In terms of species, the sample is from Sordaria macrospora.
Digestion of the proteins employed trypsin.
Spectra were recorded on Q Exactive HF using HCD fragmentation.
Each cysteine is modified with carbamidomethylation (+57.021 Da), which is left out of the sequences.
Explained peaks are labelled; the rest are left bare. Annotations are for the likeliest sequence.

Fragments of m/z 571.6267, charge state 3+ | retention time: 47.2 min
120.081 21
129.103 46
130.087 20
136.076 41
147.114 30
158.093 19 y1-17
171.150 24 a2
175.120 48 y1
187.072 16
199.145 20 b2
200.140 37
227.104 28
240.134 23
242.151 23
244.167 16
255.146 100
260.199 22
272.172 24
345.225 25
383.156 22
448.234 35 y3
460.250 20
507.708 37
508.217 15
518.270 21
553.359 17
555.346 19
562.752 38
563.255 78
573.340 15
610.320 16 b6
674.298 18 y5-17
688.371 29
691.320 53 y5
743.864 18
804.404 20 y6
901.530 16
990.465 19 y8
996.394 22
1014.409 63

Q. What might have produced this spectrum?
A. VVANPELGEIQDLCR [0.99]

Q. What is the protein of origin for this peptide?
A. Aminotransferase class I/classII large domain-containing protein (SMACR_07234, A0A8S8ZL35), residues 245 to 259.

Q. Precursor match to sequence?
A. Using the theoretical m/z of 571.6260, one obtains an error of +1.1 ppm.